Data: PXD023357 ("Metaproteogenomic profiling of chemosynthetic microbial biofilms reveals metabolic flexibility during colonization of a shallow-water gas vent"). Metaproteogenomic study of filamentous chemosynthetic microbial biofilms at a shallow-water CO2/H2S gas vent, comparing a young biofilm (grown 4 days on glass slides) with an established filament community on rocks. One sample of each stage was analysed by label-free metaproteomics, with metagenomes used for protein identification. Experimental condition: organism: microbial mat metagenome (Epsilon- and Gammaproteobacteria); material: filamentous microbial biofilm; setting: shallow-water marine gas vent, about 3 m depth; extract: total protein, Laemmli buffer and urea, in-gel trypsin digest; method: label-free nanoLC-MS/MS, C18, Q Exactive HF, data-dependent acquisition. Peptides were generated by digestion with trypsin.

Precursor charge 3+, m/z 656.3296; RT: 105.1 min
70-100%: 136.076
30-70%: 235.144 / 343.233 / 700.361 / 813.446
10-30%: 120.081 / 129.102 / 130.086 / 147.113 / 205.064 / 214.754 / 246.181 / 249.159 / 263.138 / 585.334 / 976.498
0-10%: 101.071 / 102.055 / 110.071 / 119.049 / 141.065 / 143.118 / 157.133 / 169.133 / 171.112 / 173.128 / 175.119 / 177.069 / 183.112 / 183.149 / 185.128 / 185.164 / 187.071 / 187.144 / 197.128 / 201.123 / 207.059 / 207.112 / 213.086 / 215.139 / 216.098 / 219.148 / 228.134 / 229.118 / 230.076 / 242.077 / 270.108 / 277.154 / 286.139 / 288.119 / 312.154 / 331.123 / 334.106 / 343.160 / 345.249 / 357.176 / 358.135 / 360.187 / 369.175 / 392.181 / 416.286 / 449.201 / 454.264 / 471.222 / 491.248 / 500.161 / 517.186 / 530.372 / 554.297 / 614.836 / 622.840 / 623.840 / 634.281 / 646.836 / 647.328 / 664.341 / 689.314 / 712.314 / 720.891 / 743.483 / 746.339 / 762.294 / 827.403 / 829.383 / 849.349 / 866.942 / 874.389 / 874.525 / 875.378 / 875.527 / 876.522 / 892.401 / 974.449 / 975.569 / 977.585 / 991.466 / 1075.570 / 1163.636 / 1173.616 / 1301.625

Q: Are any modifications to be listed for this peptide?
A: No, none.

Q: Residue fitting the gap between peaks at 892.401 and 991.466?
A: For a gap of 99.065, the match is valine (V), with residue mass 99.068.

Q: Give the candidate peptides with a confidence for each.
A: VYIDNTGEVYIDNQPVK - 99%

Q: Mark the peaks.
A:
- y(1) +K, 147.113
- y(2) +V, 246.181
- y(3) +P, 343.233
- y(5) +NQ, 585.334
- y(6) +D, 700.361
- y(7) +I, 813.446
- y(8) +Y, 976.498
- y(9) +V, 1075.570
- b(2) +VY, 263.138
- b(4) +ID, 491.248
- b(8), 892.401
- b(9) +V, 991.466
- y(1)-H2O, 129.102
- y(1)-NH3, 130.086
- y(4)-NH3, 454.264
- b(6)-NH3, 689.314
- b(7)-NH3, 746.339
- b(8)-H2O, 874.389
- b(8)-NH3, 875.378
- b(9)-NH3, 974.449
- a(2), 235.144
- int PV-CO, 169.133
- int GE, 187.071
- int PV, 197.128
- int ID-CO, 201.123
- int NT, 216.098
- int ID, 229.118
- int DN, 230.076
- int YI-CO, 249.159
- int TGE-H2O, 270.108
- int YI, 277.154
- int GEV, 286.139
- int TGE, 288.119
- int DNT, 331.123
- int IDN, 343.160
- int DNQ, 358.135
- int YID, 392.181
- int GEVY, 449.201
- immonium Q, 101.071
- immonium E, 102.055
- immonium Y, 136.076

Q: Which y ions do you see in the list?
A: y1, y2, y3, y5, y6, y7, y8 and y9.

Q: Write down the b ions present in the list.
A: b2, b4, b8 and b9.

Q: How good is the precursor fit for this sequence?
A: The error is -0.7 ppm relative to the theoretical m/z of 656.3301.